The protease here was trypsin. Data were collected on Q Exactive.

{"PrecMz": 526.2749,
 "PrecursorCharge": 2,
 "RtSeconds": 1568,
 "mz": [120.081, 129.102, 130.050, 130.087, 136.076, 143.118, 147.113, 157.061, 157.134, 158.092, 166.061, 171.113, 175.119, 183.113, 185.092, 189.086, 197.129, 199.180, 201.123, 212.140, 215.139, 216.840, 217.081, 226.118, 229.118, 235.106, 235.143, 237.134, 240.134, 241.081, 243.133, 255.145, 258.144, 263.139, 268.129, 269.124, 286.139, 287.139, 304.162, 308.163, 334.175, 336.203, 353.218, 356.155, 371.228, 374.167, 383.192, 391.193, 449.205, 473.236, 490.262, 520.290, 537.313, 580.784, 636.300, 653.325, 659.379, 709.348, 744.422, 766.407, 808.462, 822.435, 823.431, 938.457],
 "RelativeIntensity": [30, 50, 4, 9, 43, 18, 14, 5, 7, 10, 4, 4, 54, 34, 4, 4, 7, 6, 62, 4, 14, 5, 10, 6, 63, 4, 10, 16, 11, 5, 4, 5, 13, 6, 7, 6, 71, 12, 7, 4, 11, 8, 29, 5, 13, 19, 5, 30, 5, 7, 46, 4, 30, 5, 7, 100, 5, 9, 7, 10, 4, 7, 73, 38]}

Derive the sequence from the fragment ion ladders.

Precursor m/z 526.2749, charge 2+, neutral mass 1050.535 Da.

y series from the C-terminal end, starting value H2O + H+ (19.018):
y1 175.119: +156.101 = R
y2 304.162: +129.043 = E
y3 391.193: +87.031 = S
y4 490.262: +99.069 = V
y5 653.325: +163.063 = Y
y6 766.407: +113.082 = L/I
y7 823.431: +57.024 = G
y8 938.457: +115.026 = D
Mass difference, last y ion to MH+: 113.09 = L/I

b series (read from the N-terminus; start 1.007, a proton):
b2 229.118: +228.111 = a gap consistent with D + L/I, or E + V, or M + P
b3 286.139: +57.021 = G

LDGLYVSER is the matched peptide, and its calculated mass is 1050.535 Da. The masses do not tell L from I, so that choice is not read from the ladders.

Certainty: 0.99
Peaks accounted for: Imm-Y at 136.076, int. GL-CO at 143.118, y1-NH3 at 158.092, int. GL at 171.113, y1 at 175.119, int. SE-CO at 189.086, a2 at 201.123, int. SE at 217.081, b2 at 229.118, int. YV-CO at 235.143, a3 at 258.144, int. YV at 263.139, b3-H2O at 268.129, b3 at 286.139, y2 at 304.162, int. GLY at 334.175, y3-NH3 at 374.167, y3 at 391.193, int. DGLY at 449.205, y4-NH3 at 473.236, y4 at 490.262, y5-NH3 at 636.300, y5 at 653.325, y6 at 766.407, y7 at 823.431, y8 at 938.457